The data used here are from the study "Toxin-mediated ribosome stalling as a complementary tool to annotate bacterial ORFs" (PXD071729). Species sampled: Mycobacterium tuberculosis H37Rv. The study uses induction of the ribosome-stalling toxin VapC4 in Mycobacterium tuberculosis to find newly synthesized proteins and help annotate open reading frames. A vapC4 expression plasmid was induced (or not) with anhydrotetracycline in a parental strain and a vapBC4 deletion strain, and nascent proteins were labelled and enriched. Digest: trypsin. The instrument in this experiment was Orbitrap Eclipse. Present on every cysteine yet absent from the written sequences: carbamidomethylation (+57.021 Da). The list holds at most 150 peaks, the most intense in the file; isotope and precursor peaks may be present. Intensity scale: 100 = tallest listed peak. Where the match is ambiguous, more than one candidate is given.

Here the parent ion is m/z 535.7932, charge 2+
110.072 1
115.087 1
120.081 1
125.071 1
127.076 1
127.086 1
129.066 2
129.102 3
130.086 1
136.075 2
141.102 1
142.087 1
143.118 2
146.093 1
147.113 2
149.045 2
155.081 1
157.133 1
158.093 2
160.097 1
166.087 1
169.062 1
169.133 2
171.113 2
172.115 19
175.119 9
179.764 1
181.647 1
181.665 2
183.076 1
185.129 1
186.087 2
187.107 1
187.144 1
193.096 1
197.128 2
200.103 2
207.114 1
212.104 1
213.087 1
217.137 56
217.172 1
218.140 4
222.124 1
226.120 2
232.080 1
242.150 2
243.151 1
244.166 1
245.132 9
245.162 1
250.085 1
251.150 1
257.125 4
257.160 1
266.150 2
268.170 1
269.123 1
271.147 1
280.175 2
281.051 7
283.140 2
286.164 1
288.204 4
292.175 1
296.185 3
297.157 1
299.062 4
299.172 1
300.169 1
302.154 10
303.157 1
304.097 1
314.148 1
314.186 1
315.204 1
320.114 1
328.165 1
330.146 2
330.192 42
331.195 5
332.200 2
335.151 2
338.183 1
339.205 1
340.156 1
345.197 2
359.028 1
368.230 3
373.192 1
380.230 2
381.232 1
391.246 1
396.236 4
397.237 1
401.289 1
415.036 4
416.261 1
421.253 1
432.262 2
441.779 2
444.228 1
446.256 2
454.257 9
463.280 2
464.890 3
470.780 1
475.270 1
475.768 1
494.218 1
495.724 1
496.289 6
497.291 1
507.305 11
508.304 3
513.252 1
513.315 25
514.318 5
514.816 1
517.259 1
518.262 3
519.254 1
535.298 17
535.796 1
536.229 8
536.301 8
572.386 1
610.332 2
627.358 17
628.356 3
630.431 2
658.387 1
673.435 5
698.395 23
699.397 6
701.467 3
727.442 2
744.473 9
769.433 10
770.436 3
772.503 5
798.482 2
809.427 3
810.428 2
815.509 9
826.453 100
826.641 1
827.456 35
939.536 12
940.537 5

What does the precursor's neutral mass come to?
Neutral mass: 1069.572 Da; formula: (m/z − 1.00728) × 2.

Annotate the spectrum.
[(175.119, "y1 +R"), (288.204, "y2 +L"), (416.261, "y3 +Q"), (513.315, "y4 +P"), (627.358, "y5 +N"), (314.186, "y5++"), (698.395, "y6 +A"), (769.433, "y7 +A"), (826.453, "y8 +G"), (939.536, "y9 +L"), (245.132, "b2 +ML"), (302.154, "b3 +G"), (373.192, "b4 +A"), (444.228, "b5 +A"), (158.093, "y1-NH3"), (496.289, "y4-NH3"), (610.332, "y5-NH3"), (809.427, "y8-NH3"), (217.137, "a2"), (345.197, "a4"), (535.796, "precursor++"), (129.066, "internal GA"), (143.118, "internal LG-CO"), (171.113, "internal LG"), (186.087, "internal AN"), (200.103, "internal GAA"), (212.104, "internal NP"), (226.120, "internal PQ"), (242.150, "internal QL"), (257.125, "internal AAN"), (283.140, "internal ANP"), (314.148, "internal GAAN"), (339.205, "internal PQL"), (218.140, "a2 isotope"), (243.151, "internal QL isotope"), (303.157, "b3 isotope"), (497.291, "y4-NH3 isotope"), (514.318, "y4 isotope"), (699.397, "y6 isotope"), (770.436, "y7 isotope"), (810.428, "y8-NH3 isotope"), (827.456, "y8 isotope"), (940.537, "y9 isotope")]

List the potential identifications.
MLGAANPQLR (99%)

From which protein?
N5-carboxyaminoimidazole ribonucleotide mutase (purE, P9WHM1), residues 134 to 143.

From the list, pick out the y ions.
y1, y2, y3, y4, y5, y6, y7, y8 and y9.

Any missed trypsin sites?
No missed sites.

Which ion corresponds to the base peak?
At m/z 826.453 the ion is y8, which denotes the last 8 residues (GAANPQLR), charge 1+.